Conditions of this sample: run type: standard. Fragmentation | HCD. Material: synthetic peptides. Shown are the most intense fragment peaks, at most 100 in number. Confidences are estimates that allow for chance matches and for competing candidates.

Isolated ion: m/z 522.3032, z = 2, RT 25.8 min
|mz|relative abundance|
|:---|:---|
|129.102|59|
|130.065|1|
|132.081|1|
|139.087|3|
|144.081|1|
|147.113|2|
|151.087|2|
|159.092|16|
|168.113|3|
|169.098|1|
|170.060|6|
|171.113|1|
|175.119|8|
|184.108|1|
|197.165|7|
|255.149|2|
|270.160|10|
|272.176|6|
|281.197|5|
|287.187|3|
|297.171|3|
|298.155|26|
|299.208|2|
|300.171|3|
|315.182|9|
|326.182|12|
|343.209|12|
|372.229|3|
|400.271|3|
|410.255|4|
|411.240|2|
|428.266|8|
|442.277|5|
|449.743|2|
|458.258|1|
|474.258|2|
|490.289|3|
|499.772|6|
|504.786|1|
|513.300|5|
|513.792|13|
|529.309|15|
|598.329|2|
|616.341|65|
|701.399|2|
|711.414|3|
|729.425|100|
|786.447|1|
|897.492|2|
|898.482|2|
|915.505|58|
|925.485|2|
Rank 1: KWLSSVPAR
Reliability: 99%
Competing matches: none
Modifications: none
Elemental formula: C48H78N14O12
Calculated mass: 1042.5924 Da
Error: -0.5 ppm
Bond coverage: 7 of 8
Fragment matches:
- y1, 175.119
- y3, 343.209
- y4, 442.277
- y5, 529.309
- y6, 616.341
- y7, 729.425
- y8, 915.505
- y8++, 458.258
- b2, 315.182
- b3, 428.266
- b6, 701.399
- y3-NH3, 326.182
- y6-H2O, 598.329
- y7-H2O, 711.414
- y8-H2O, 897.492
- y8-NH3, 898.482
- y8-NH3++, 449.743
- b2-H2O, 297.171
- b2-NH3, 298.155
- b3-H2O, 410.255
- b3-NH3, 411.240
- a2, 287.187
- a3, 400.271
- parent-H2O++, 513.300
- parent-NH3++, 513.792
- internal PA, 169.098
- internal WL-CO, 272.176
- internal WL, 300.171
- W immonium, 159.092